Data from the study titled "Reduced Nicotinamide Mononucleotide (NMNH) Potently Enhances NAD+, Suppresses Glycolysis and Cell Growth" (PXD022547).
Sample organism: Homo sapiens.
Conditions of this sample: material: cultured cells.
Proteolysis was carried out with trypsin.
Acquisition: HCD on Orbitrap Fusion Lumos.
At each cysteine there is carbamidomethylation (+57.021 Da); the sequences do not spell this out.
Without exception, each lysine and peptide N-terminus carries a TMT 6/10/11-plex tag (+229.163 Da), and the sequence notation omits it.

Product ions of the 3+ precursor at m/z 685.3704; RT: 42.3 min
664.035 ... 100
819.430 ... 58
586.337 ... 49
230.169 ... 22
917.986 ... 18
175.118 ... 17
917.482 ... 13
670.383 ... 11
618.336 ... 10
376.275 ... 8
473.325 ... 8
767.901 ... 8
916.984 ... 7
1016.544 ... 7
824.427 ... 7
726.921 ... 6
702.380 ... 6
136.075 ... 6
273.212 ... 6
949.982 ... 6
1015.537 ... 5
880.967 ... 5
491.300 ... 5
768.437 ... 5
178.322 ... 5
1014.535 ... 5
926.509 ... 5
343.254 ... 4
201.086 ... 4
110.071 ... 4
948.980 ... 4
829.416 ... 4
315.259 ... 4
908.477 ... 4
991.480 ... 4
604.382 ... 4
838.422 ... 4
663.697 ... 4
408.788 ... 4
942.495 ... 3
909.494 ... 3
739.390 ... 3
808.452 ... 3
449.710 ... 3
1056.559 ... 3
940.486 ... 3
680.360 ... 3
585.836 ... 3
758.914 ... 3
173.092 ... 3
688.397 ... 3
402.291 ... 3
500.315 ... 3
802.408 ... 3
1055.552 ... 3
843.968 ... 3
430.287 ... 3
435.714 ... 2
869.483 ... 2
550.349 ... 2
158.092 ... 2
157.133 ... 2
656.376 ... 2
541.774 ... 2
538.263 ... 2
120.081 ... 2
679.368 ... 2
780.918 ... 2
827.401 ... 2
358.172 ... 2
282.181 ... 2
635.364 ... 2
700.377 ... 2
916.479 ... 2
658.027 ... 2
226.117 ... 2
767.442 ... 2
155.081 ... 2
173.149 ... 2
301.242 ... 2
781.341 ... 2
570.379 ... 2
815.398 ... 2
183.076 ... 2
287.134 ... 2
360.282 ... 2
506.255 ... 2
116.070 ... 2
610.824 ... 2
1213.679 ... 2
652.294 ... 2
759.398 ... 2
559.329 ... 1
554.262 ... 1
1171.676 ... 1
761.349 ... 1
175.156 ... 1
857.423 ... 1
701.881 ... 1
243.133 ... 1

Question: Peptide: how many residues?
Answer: It contains 14 residues.

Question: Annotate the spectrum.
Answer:
136.08	immonium Y
158.09	y1-NH3
175.12	y1
230.17	tag ion
282.18	int PAI
287.13	y2-NH3
315.26	a1
343.25	b1
358.17	y3-NH3
402.29	a2
430.29	b2
538.26	y4
618.34	b7++
664.04	parent-CH4SO+++
679.37	parent-H2O+++
702.38	b9++
739.39	y11++
758.91	b10++
802.41	y7-NH3
819.43	y7
940.49	b13++
991.48	y9

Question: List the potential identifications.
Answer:
  LSM[+15.9949]KEGDPAIYAER (prob. 0.99)

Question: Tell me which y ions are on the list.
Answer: y1, y4, y7, y9 and y11.

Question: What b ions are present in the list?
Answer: b1, b2, b7, b9, b10 and b13.